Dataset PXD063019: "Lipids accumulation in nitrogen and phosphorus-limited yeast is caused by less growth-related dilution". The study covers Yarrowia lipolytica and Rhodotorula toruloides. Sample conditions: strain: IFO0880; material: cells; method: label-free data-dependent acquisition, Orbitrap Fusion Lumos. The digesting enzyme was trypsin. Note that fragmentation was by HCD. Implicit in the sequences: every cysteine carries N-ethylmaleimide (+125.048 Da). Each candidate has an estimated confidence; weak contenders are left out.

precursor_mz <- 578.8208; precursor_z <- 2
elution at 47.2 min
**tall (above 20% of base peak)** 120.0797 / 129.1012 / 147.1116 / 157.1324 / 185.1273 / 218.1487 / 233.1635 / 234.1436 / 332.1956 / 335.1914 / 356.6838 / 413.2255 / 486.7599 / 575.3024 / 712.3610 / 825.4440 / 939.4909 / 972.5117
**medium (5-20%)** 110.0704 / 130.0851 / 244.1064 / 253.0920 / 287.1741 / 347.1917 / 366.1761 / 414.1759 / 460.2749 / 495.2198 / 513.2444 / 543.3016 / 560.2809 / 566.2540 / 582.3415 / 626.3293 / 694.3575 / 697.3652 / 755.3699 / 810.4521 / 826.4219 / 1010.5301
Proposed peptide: AIFIHDIEAK
Conf.: very high
Calculated monoisotopic mass: 1155.6288 Da | Error: -1.5 ppm | Matched intensity: 84% | Cleavages seen: 9 of 9 | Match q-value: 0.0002
Peak annotations:
mz,ion
147.1116,y1
218.1487,y2
347.1917,y3
460.2749,y4
575.3024,y5
712.3610,y6
356.6838,y6++
825.4440,y7
413.2255,y7++
972.5117,y8
486.7599,y8++
543.3016,y9++
185.1273,b2
332.1956,b3
582.3415,b5
697.3652,b6
810.4521,b7
939.4909,b8
1010.5301,b9
129.1012,y1-H2O
130.0851,y1-NH3
157.1324,a2
253.0920,internal HD
366.1761,internal IHD
495.2198,internal HDIE
513.2444,internal FIHD
110.0704,imm. H
120.0797,imm. F